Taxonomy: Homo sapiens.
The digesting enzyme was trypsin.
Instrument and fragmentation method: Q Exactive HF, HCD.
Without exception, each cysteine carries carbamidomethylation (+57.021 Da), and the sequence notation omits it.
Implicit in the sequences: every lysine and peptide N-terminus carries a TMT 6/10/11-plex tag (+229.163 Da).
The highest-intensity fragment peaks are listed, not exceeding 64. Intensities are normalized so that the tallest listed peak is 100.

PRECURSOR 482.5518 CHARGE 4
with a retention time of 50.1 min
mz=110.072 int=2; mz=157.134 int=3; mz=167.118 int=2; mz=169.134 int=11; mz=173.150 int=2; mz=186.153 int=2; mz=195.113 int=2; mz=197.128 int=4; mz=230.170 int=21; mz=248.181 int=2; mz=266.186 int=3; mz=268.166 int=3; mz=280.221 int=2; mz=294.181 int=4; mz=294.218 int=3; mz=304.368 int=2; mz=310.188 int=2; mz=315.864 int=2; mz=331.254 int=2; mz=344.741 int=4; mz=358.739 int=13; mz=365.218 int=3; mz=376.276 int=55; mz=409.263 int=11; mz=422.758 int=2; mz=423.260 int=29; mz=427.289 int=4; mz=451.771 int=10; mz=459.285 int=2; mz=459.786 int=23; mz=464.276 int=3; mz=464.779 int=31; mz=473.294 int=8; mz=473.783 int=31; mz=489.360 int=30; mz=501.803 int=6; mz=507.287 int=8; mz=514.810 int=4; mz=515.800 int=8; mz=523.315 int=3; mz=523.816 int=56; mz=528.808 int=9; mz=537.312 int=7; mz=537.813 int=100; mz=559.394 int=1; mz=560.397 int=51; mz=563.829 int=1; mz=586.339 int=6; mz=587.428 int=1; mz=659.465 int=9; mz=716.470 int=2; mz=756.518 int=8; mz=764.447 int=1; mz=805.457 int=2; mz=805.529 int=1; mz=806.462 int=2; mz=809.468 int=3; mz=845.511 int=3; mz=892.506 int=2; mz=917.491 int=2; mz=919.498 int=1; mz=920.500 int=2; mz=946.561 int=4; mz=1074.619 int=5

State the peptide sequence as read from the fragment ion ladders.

In neutral form, the 4+ precursor at m/z 482.5518 has a mass of 1926.178 Da.

y series, reading in from the C-terminus, initial value water plus a proton (19.018):
y1 376.276: +357.258 = K(+229.16)
y2 489.360: +113.084 = L/I
y3 560.397: +71.037 = A
y4 659.465: +99.068 = V
y5 756.518: +97.053 = P
Taking the last y ion from MH+ leaves 1170.67 = a gap of unknown composition

With a proton (1.007) as the starting point, the b ladder from the N-terminus reads:
b1 587.428: +586.421 = K(+229.16) with the terminal +229.16
b2 716.470: +129.042 = E
b3 845.511: +129.041 = E
b4 946.561: +101.050 = T
b5 1074.619: +128.058 = Q

Between the cleavages of b 1074.619 and y 756.518, by the precursor mass: 97.06 = P

The match is the peptide KEETQPPVALK. Its calculated mass is 1926.176 Da. These steps cannot tell L from I.

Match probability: 99%
Fragment matches: 537.81 b5²⁺, 376.28 y1, 560.40 y3, 473.78 b4²⁺, 464.78 b4-H2O²⁺, 489.36 y2, 423.26 b3²⁺, 230.17 whole tag, 358.74 b2²⁺, 169.13 PV-CO internal, 528.81 b5-H2O²⁺, 659.47 y4, 756.52 y5, 586.34 b6²⁺, 1074.62 b5, 946.56 b4, 427.29 y6²⁺, 294.18 PPV internal, 197.13 PV internal, 294.22 b1²⁺, 845.51 b3, 268.17 PVA internal, 365.22 PPVA internal, 195.11 PP internal, 167.12 PP-CO internal, 716.47 b2, 587.43 b1